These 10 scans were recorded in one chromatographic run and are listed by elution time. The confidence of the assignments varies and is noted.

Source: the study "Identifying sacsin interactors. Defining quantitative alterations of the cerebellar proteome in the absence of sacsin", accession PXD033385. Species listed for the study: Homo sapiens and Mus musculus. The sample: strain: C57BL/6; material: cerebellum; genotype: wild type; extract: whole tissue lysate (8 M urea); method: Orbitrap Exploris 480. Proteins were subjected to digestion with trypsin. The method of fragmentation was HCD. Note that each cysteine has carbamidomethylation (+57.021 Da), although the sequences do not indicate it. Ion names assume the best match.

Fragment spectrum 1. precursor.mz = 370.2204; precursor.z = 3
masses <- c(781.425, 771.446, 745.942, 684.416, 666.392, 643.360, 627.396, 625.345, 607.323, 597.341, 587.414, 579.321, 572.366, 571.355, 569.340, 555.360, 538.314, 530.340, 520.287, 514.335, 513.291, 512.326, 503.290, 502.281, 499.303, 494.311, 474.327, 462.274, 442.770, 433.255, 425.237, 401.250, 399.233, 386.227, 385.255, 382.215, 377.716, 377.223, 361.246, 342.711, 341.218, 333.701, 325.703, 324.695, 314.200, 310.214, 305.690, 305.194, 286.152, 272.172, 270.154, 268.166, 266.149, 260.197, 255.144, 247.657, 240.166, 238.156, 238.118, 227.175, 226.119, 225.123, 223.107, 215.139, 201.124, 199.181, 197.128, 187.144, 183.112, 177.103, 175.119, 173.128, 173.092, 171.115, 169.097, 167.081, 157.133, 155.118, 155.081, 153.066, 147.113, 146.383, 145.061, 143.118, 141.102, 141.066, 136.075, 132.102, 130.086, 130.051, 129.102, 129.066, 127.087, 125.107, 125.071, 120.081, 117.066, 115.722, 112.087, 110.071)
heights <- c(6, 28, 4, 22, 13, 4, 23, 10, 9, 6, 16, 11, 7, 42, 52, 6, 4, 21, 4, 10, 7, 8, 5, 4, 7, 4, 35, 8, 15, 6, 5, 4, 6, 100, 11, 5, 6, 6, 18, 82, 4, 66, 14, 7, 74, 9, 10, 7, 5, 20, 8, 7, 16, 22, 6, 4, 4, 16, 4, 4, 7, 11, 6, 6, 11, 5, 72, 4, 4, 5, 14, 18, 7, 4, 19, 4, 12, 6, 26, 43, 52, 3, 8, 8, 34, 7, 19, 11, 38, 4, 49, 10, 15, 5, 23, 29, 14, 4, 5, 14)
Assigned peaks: y1 (147.113) | y2 (260.197) | y4 (530.340) | y5 (627.396) | y5(2+) (314.200) | y6 (684.416) | y6(2+) (342.711) | y7 (771.446) | y7(2+) (386.227) | y8(2+) (442.770) | b2 (225.123) | b4 (425.237) | y1-H2O (129.102) | y1-NH3 (130.086) | y5-NH3(2+) (305.690) | y7-H2O(2+) (377.223) | y7-NH3(2+) (377.716) | a2 (197.128) | a3 (310.214) | imm(R-NH3) (112.087)
Call: (-18.01)-ELLSGPNRLK
Reliability: 75%

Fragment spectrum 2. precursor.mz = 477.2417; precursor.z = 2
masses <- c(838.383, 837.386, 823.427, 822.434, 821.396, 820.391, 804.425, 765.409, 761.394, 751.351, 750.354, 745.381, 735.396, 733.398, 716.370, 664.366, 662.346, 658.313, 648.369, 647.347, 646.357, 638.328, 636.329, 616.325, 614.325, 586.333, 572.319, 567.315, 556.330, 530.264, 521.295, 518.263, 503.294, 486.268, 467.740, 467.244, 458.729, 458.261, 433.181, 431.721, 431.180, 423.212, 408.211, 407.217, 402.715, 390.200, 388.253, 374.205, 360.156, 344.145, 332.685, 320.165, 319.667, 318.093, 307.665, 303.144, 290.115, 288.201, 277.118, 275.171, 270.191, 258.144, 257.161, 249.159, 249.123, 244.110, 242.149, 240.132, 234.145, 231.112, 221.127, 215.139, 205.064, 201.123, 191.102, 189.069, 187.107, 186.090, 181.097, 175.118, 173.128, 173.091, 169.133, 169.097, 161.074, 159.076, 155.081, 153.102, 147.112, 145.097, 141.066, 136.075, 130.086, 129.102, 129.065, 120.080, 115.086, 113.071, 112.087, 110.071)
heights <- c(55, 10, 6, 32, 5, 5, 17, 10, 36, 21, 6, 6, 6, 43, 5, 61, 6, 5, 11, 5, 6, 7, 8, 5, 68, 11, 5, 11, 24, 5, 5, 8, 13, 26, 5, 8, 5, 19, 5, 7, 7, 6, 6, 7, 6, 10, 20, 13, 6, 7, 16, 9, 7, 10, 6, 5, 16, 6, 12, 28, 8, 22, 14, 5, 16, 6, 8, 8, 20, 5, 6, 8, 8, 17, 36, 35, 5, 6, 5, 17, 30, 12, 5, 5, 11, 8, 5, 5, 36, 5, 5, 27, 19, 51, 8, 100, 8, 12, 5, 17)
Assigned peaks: y1 (147.112) | y2 (275.171) | y3 (388.253) | y5 (664.366) | y5(2+) (332.685) | y6 (765.409) | y7 (822.434) | b2 (189.069) | b3 (290.115) | y1-H2O (129.102) | y1-NH3 (130.086) | y2-H2O (257.161) | y2-NH3 (258.144) | y6-H2O(2+) (374.205) | y7-H2O (804.425) | y7-H2O(2+) (402.715) | a2 (161.074) | int. P(+15.99)YL (390.200) | imm(Y) (136.075)
Call: MGTP(+15.99)YLQK
Reliability: 65%

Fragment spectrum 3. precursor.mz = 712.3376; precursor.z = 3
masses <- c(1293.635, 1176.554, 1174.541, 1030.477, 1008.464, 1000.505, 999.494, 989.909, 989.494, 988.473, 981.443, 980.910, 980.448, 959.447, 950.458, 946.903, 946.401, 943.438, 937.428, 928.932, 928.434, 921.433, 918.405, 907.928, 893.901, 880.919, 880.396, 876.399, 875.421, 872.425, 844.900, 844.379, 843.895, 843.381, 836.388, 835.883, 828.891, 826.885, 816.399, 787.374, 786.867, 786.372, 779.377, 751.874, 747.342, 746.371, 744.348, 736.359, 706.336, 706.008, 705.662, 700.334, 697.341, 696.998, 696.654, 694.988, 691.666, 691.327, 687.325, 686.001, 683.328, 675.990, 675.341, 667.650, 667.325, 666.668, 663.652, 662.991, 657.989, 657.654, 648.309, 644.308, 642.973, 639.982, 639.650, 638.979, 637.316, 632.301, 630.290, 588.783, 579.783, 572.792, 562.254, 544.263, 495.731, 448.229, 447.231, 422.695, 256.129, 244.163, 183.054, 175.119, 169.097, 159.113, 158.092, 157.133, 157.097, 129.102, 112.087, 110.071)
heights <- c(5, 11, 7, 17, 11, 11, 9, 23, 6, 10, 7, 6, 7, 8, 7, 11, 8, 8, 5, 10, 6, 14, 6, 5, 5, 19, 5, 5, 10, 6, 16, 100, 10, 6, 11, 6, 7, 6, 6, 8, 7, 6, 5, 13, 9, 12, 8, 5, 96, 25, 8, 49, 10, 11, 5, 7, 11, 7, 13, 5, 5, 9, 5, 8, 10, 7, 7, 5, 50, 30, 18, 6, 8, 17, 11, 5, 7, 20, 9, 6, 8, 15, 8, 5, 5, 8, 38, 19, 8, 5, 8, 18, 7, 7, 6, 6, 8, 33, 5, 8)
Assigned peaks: y1 (175.119) | y4 (447.231) | y5 (562.254) | y6 (675.341) | y7 (746.371) | y8 (875.421) | y11(2+) (637.316) | y13(2+) (751.874) | y14(2+) (816.399) | y15(2+) (880.919) | y16(3+) (639.650) | b12(2+) (787.374) | b13(2+) (844.900) | b14(2+) (880.396) | b15(2+) (937.428) | y1-NH3 (158.092) | y15-NH3(2+) (872.425) | y16-NH3(2+) (950.458) | b13-H2O(2+) (835.883) | b13-NH3(2+) (836.388) | b15-H2O(2+) (928.434) | b15-NH3(2+) (928.932) | p-H2O(3+) (706.336) | imm(R-NH3) (112.087) | y16(3+) isotope (639.982)
Call: W(+31.99)REEQTERLEALDANSR
Reliability: 90%
Mods: dioxidation on W1
Calculated mass: 2134.0039 Da
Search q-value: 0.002

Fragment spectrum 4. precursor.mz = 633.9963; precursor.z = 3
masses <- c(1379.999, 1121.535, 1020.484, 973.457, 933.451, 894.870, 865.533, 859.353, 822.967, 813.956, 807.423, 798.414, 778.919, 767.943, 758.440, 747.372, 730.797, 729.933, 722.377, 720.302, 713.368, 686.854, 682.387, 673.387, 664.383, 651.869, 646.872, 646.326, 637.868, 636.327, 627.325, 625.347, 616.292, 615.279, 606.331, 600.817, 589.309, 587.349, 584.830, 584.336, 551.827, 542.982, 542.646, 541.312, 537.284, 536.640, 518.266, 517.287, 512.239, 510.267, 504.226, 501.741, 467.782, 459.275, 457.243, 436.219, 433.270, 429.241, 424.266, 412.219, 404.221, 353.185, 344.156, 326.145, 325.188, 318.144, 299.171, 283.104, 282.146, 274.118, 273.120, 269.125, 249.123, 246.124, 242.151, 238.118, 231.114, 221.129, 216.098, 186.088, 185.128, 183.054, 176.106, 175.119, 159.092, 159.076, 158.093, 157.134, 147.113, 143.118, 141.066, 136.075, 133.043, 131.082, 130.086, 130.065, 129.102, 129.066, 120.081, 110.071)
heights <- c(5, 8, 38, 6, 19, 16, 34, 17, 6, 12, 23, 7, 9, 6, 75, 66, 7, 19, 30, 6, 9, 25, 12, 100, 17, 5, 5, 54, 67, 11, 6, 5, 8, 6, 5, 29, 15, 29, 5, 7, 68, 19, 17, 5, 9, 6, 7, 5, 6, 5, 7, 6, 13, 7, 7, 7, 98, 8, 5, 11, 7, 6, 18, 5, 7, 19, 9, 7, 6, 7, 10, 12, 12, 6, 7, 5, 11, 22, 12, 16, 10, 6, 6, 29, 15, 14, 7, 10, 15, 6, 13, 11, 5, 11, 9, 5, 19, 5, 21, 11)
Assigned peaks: y1 (175.119) | y3 (459.275) | y7 (865.533) | y7(2+) (433.270) | y10(2+) (600.817) | y11(2+) (636.327) | y12(2+) (686.854) | y13(2+) (722.377) | y14(2+) (778.919) | y15(2+) (807.423) | b2 (159.076) | b4 (344.156) | b5 (457.243) | y1-NH3 (158.093) | y8-H3PO4(2+) (467.782) | y10-H3PO4(2+) (551.827) | y11-H3PO4(2+) (587.349) | y11-H2O(2+) (627.325) | y12-H3PO4(2+) (637.868) | y13-H3PO4(2+) (673.387) | y13-H2O(2+) (713.368) | y14-H3PO4(2+) (729.933) | y15-H3PO4(2+) (758.440) | y15-H2O(2+) (798.414) | b2-H2O (141.066) | b3-H2O (269.125) | b4-H2O (326.145) | b6-H2O (510.267) | a2 (131.082) | int. LA-CO (157.134) | int. LA (185.128) | int. QG (186.088) | int. SQ (216.098) | int. LQ (242.151) | int. SQG (273.120) | int. QGL (299.171)
Call: ASQGLATAPAS(+79.97)PPVLQRR
Reliability: 98%
Mods: phosphorylation on S11
Calculated mass: 1898.9728 Da
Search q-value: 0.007

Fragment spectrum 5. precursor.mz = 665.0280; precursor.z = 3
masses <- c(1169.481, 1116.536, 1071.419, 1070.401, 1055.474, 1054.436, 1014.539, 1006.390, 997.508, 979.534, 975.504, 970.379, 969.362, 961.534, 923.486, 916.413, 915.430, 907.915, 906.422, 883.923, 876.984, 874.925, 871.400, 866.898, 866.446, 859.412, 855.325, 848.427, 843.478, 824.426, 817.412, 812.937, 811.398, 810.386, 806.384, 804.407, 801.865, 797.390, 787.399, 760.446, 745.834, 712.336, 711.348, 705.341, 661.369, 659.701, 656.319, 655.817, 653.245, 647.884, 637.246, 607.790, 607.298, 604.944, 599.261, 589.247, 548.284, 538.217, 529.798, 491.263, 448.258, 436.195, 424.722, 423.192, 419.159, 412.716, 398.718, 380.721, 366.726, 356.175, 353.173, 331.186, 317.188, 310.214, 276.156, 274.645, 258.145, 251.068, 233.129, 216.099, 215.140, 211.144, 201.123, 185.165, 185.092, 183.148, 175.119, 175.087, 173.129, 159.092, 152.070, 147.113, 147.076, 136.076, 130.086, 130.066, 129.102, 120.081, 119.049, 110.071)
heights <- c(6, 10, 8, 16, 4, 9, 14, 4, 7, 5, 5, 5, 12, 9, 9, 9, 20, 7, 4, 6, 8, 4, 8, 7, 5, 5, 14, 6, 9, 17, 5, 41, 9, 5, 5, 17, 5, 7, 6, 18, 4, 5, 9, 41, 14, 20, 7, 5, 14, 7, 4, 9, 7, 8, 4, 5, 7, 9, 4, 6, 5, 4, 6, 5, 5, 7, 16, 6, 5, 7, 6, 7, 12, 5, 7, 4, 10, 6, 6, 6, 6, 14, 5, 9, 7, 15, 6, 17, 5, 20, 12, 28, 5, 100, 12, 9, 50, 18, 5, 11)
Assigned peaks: y1 (147.113) | y7 (705.341) | y7(2+) (353.173) | y8 (804.407) | y10 (1014.539) | b7 (866.446) | b8 (979.534) | y1-H2O (129.102) | y1-NH3 (130.086) | y10-NH3 (997.508) | b7-H2O (848.427) | b7-H2O(2+) (424.722) | b8-H2O (961.534) | b9-H2O(2+) (529.798)
Call: KRIS(+79.97)SLTLPIVPSSEASK
Reliability: 35%
Runners-up: KRISS(+79.97)LTLPIVPSSEASK (prob. 25%)

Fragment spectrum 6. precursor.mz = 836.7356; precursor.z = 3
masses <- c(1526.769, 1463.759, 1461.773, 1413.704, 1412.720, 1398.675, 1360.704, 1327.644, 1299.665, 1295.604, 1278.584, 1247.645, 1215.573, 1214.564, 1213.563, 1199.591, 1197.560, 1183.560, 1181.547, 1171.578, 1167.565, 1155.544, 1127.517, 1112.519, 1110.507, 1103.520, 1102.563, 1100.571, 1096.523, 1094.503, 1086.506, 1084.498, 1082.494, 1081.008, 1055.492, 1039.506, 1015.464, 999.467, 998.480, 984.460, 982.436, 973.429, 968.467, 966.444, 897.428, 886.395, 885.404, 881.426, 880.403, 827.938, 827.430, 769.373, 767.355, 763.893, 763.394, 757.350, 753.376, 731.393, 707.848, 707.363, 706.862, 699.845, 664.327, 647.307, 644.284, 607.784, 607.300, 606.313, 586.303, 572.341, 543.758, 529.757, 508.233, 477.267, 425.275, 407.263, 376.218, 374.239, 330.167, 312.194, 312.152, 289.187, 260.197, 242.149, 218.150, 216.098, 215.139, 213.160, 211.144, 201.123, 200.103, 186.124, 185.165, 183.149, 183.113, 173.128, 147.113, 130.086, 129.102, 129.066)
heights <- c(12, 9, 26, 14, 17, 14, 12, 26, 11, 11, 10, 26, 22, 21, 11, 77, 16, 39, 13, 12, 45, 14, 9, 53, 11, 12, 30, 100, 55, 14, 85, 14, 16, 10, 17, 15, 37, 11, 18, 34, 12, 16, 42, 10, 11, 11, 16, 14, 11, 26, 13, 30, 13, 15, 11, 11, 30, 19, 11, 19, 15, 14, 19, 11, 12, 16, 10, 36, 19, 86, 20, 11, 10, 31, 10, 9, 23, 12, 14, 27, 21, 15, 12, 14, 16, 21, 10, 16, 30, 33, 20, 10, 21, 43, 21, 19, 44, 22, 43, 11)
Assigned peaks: y1 (147.113) | y2 (218.150) | y3 (289.187) | y4 (376.218) | y7 (767.355) | y9 (982.436) | y11 (1110.507) | y12 (1181.547) | b2 (201.123) | b3 (330.167) | b9 (1015.464) | b9(2+) (508.233) | b10 (1086.506) | b10(2+) (543.758) | b11 (1199.591) | b12 (1327.644) | b12(2+) (664.327) | b13 (1398.675) | b13(2+) (699.845) | b15 (1526.769) | y1-H2O (129.102) | y1-NH3 (130.086) | y21-H2O(2+) (1081.008) | b2-H2O (183.113) | b3-H2O (312.152) | a2 (173.128) | int. AGA (200.103) | int. GAS (216.098)
Call: LSELDDRADALQAGASQFES(+27.99)SAAK
Reliability: 80%

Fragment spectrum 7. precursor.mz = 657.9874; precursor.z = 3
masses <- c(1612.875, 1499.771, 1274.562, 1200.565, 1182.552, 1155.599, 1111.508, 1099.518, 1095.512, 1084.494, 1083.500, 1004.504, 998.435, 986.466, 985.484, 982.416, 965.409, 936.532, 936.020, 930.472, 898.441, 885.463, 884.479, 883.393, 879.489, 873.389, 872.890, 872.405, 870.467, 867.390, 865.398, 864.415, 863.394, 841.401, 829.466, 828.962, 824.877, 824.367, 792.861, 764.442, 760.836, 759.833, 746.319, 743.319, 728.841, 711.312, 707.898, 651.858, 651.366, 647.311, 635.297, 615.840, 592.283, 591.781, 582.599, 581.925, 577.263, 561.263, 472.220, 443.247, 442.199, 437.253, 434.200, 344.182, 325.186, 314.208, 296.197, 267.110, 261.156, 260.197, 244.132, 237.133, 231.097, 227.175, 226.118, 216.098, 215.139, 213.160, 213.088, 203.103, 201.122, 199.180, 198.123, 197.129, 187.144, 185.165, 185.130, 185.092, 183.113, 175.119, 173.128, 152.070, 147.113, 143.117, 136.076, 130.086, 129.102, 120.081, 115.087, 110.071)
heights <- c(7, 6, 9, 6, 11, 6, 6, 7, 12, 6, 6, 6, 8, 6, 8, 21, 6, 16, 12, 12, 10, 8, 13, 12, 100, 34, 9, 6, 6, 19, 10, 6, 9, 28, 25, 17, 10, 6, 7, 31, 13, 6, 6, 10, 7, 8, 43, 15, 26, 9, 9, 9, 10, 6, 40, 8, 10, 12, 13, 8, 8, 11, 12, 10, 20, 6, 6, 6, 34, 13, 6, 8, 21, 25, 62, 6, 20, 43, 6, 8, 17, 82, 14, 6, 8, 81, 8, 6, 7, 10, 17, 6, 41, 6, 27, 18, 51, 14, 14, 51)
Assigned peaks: y1 (147.113) | y2 (261.156) | y5 (647.311) | y7 (867.390) | y7(2+) (434.200) | y8 (982.416) | y9 (1095.512) | y11(2+) (711.312) | y12(2+) (760.836) | y13(2+) (824.877) | y14(2+) (873.389) | y14(3+) (582.599) | b2 (227.175) | y1-H2O (129.102) | y1-NH3 (130.086) | y2-NH3 (244.132) | y8-NH3 (965.409) | a2 (199.180) | int. PQV (325.186) | imm(Y) (136.076)
Call: LLPQVM(+31.99)YLDGYDRDNK
Reliability: 90%
Mods: dioxidation on M6
Calculated mass: 1970.9408 Da
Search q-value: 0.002

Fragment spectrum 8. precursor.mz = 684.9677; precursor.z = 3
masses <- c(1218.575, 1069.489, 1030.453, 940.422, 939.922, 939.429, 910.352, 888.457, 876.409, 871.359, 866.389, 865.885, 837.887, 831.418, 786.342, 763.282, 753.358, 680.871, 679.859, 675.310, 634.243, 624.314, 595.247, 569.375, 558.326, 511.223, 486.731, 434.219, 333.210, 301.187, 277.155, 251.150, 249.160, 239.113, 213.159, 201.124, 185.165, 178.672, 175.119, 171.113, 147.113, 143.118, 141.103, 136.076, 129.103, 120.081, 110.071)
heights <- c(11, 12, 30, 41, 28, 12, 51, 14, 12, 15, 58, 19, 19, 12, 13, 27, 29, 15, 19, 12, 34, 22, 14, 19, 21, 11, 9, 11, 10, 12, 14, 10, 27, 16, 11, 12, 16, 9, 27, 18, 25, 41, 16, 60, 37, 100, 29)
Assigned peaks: y1 (175.119) | y5 (634.243) | y6 (763.282) | y7 (910.352) | b2 (239.113) | b5 (511.223) | b6 (624.314) | b7 (753.358) | b9 (1030.453) | imm(H) (110.071) | imm(F) (120.081) | imm(Y) (136.076)
Call: THNSALEYNIFEGME(-18.01)CR
Reliability: 85%
Mods: dehydration on E15
Calculated mass: 2051.8829 Da
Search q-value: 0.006

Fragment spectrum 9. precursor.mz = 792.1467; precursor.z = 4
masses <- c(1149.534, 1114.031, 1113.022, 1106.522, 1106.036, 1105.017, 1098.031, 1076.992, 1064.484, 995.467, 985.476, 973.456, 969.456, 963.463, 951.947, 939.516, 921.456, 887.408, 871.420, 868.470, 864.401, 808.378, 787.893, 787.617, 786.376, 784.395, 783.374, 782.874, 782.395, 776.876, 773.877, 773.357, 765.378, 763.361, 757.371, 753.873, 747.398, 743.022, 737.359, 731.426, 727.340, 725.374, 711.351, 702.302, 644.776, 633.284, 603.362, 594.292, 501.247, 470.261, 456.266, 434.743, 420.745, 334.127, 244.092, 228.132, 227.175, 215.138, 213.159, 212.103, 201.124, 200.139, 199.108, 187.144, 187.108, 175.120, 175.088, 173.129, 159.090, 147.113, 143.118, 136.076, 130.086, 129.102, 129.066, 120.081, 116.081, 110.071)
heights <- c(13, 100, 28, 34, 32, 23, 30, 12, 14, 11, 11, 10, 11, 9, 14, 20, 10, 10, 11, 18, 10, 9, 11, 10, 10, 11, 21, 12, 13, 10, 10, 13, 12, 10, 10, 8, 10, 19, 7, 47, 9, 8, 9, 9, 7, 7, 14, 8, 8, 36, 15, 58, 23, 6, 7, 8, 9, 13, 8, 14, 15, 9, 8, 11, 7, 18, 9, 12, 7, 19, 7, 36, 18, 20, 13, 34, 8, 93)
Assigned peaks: y1 (175.120) | y4(3+) (187.108) | y13(2+) (887.408) | y14(2+) (951.947) | y17(2+) (1114.031) | y17(3+) (743.022) | y18(2+) (1149.534) | b5 (603.362) | b6 (731.426) | b7 (868.470) | b7(2+) (434.743) | b8 (939.516) | b8(2+) (470.261) | y17-H2O(2+) (1105.017) | p-NH3(4+) (787.893) | int. PN (212.103) | int. II (227.175) | int. EN (244.092) | imm(H) (110.071) | imm(Y) (136.076) | imm(W) (159.090)
Call: YRGIIQHAPNLENIELYW(+31.99)NSYNNRR
Reliability: 30%

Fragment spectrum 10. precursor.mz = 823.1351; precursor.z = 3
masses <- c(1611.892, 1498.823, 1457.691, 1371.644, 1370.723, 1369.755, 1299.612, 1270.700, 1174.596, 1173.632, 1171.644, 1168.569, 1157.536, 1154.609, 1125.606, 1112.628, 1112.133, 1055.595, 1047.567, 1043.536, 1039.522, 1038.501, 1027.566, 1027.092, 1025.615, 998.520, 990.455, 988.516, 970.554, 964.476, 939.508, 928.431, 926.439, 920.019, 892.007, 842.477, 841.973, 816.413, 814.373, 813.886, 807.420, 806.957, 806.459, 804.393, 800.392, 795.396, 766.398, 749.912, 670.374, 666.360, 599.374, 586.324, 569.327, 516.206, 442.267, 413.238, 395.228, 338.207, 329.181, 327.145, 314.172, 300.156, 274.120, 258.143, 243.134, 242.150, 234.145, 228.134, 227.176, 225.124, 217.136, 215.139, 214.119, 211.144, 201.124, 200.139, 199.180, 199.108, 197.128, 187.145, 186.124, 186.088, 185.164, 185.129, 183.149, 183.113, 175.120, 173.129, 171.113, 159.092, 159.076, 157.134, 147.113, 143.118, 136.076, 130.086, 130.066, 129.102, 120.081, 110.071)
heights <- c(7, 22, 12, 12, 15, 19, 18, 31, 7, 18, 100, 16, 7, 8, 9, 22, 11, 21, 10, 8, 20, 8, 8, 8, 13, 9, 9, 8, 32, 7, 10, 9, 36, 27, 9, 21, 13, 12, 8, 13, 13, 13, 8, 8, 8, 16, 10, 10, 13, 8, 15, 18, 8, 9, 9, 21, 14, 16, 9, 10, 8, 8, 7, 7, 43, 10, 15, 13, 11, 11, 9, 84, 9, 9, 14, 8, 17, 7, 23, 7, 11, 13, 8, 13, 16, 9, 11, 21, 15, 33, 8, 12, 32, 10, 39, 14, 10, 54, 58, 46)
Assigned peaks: y1 (147.113) | y2 (234.145) | y10 (1171.644) | y10(2+) (586.324) | y11 (1270.700) | y13 (1498.823) | y13(2+) (749.912) | y14 (1611.892) | y14(2+) (806.459) | y15(2+) (841.973) | y17(2+) (920.019) | y18(2+) (970.554) | y19(2+) (1027.092) | y20(2+) (1055.595) | y21(2+) (1112.133) | b2 (243.134) | b4 (413.238) | y1-H2O (129.102) | y1-NH3 (130.086) | y6-NH3(2+) (329.181) | y10-NH3 (1154.609) | b2-H2O (225.124) | b3-H2O (338.207) | b4-H2O (395.228) | a2 (215.139) | int. GVA (228.134) | int. TGV (258.143) | int. ALE (314.172) | imm(F) (120.081) | y14(2+) isotope (806.957) | y15(2+) isotope (842.477) | y21(2+) isotope (1112.628)
Call: EILGLTGVALEVVPPRFPETLSK picked at isotope +2
Reliability: 90%
Mods: none
Calculated mass: 2464.3941 Da
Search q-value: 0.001